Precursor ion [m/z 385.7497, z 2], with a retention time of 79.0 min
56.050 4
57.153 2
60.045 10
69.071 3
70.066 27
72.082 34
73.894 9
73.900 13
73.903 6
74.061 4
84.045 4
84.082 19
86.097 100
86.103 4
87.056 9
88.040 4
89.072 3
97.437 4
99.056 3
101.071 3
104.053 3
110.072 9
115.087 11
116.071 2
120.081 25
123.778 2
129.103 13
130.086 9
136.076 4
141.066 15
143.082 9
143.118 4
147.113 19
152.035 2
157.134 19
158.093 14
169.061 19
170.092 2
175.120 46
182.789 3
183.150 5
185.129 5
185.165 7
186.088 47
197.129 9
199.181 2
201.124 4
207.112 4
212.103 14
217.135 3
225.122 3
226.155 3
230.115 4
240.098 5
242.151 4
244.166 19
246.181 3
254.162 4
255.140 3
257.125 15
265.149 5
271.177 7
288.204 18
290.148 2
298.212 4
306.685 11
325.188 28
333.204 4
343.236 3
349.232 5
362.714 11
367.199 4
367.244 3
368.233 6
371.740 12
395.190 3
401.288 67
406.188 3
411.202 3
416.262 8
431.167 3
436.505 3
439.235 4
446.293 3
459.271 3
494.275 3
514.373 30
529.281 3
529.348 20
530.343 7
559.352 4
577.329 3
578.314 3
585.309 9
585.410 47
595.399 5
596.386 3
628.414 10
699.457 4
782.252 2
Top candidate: ANALLIR
Estimated confidence: secure, 98%
Not ruled out: none found
Modified residues: none | Monoisotopic mass: 769.4810 Da | Precursor error: +5.0 ppm | Matched intensity: 44% | Backbone bonds with an ion: 6 of 6 | Observed mass: 769.485 Da
Annotation: 86.097 (Imm-L/I); 401.288 (y3); 585.410 (y5); 186.088 (b2); 175.120 (y1); 514.373 (y4); 157.134 (internal AL-CO); 169.061 (b2-NH3); 288.204 (y2); 257.125 (b3); 158.093 (a2); 87.056 (Imm-N); 271.177 (y2-NH3); 185.129 (internal AL); 240.098 (b3-NH3); 298.212 (internal ALL); 699.457 (y6)

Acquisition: The sample was prepared from Mus musculus. The enzyme used for digestion was trypsin. Acquisition details: instrument Q Exactive Plus, fragmentation HCD.